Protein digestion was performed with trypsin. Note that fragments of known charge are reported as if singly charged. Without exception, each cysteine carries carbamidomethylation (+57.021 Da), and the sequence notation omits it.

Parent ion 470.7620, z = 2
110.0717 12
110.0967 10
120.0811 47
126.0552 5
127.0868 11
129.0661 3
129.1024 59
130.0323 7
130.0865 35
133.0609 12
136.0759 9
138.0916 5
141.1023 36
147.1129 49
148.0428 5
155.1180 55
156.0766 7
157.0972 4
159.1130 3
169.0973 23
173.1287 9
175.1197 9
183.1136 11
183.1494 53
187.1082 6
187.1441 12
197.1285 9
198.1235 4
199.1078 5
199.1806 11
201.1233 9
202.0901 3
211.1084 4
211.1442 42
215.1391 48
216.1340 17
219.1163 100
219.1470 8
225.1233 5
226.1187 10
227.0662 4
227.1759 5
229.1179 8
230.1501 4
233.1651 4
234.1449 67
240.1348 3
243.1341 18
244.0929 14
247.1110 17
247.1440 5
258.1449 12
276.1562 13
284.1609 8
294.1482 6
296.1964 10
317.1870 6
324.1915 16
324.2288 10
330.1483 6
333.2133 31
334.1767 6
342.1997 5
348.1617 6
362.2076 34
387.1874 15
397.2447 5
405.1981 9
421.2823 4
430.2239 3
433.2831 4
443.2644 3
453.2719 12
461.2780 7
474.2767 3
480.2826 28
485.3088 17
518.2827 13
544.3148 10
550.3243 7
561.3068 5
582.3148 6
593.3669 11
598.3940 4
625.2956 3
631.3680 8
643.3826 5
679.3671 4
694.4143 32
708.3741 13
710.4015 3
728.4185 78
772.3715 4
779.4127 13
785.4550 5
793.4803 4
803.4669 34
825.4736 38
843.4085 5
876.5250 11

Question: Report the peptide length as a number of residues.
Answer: The peptide has 8 residues.

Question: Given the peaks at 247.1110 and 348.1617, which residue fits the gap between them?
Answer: The interval measures 101.0507 and matches threonine (T), residue mass 101.0477.

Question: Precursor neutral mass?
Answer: Take the m/z, subtract 1.00728, multiply what remains by 2, and you get 939.509 Da.

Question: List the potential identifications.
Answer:
  M[Oxidation]VTLFVSK [confident]

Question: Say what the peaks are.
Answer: imm(F) at 120.0811 | y1-H2O at 129.1024 | y1-NH3 at 130.0865 | y1 at 147.1129 | b2-CH4SO at 183.1136 | y2-H2O at 216.1340 | a2 at 219.1163 | y2 at 234.1449 | b2 at 247.1110 | b3-CH4SO at 284.1609 | b3-H2O at 330.1483 | y3 at 333.2133 | internal-FVS at 334.1767 | b3 at 348.1617 | internal-TLF at 362.2076 | y7^2 at 397.2447 | internal-VTLF at 461.2780 | y4 at 480.2826 | b5-CH4SO at 544.3148 | y5 at 593.3669 | b6-CH4SO at 643.3826 | y6 at 694.4143 | y7 at 793.4803